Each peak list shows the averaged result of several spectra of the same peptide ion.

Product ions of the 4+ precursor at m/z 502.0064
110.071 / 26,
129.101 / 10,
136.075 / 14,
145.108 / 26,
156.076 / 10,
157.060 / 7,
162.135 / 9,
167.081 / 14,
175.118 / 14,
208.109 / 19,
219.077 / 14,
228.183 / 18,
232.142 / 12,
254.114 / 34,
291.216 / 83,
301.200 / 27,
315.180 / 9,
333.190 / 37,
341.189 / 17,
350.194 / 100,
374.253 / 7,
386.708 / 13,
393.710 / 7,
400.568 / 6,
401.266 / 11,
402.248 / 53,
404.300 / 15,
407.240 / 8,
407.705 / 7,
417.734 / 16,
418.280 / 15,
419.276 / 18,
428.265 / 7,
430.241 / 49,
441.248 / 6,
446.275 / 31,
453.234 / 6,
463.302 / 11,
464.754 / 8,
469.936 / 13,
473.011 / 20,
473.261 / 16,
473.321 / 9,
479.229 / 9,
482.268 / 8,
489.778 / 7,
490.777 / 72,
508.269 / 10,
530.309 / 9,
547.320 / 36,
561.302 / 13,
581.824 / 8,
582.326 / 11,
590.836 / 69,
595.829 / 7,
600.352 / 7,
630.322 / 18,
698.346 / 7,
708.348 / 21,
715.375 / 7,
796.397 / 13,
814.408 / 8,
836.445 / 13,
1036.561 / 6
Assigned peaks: 291.216 is y1 +K(itraq4), 419.276 is y2 +Q, 708.348 is y4 +C(cam)E, 490.777 is y5²⁺ +K(itraq4), 547.320 is y6²⁺ +I, 590.836 is y7²⁺ +S, 232.142 is b1 +(itraq4)-S, 333.190 is b2 +T, 446.275 is b3 +I, 561.302 is b4 +D, 401.266 is y2-H2O, 402.248 is y2-NH3, 530.309 is y3-H2O, 482.268 is y5-NH3²⁺, 582.326 is y7-NH3²⁺, 315.180 is b2-H2O, 428.265 is b3-H2O, 630.322 is b5-H3PO4, 814.408 is b7-H3PO4, 600.352 is b9-H3PO4²⁺, 418.280 is a3, 473.321 is int(SIK(itraq4)), 145.108 is cleaved tag
Peptide call: (itraq4)-STIDS(ph)PSIK(itraq4)C(cam)EQK(itraq4) (95%); alternatively (itraq4)-STIDSPS(ph)IK(itraq4)C(cam)EQK(itraq4) (5%)
Chemical formula: C73[13C]9H142N20[15N]3O30PS; Matched intensity: 48%; Residues the ladder does not order: S5-P6, C10-E11

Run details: Source organism: Plasmodium falciparum. How were the ions fragmented? By HCD.